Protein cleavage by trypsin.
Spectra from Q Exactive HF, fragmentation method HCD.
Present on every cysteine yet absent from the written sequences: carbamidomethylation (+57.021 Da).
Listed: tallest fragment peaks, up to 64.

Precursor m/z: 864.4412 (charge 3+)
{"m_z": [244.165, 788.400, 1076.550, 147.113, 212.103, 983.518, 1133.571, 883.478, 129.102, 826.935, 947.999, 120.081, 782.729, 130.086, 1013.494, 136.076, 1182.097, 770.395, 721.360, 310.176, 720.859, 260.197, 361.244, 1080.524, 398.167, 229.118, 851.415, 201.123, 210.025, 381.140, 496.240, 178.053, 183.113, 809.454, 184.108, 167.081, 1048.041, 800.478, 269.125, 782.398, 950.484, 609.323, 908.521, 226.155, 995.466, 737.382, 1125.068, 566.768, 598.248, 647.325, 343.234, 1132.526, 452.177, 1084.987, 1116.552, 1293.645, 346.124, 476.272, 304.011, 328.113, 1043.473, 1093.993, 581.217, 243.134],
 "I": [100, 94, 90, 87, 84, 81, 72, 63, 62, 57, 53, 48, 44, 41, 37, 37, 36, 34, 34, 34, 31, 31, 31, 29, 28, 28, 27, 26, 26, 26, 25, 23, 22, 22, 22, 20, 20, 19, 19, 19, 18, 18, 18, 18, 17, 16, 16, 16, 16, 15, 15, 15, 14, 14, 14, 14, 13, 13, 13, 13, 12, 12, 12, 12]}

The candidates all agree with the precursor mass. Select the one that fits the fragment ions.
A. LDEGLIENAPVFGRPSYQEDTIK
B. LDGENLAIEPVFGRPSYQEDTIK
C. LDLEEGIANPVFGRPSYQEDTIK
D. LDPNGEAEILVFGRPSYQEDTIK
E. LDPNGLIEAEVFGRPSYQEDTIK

Answer: D
b and y ion matches: 11 for A, 11 for B, 11 for C, 18 for D and 14 for E.

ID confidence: almost certain
Fragment assignments: 120.08 [Imm-F] | 129.10 [y1-18] | 130.09 [y1-17] | 136.08 [Imm-Y] | 147.11 [y1] | 184.11 [int. PN-28] | 201.12 [a2] | 212.10 [int. PN] | 229.12 [b2] | 243.13 [int. EI] | 260.20 [y2] | 269.13 [int. PNG] | 328.11 [int. EDT-18] | 343.23 [y3-18] | 346.12 [int. EDT] | 361.24 [y3] | 398.17 [int. PNGE] | 476.27 [y4] | 598.25 [int. PNGEAE] | 647.33 [y11^2] | 720.86 [y12^2] | 721.36 [y12^2 isotope] | 770.40 [y13^2] | 788.40 [y21^3] | 826.94 [y14^2] | 883.48 [y15^2] | 948.00 [y16^2] | 983.52 [y17^2] | 1048.04 [y18^2] | 1076.55 [y19^2] | 1080.52 [y9] | 1125.07 [y20-17^2] | 1133.57 [y20^2] | 1182.10 [y21^2] | 1293.65 [y11]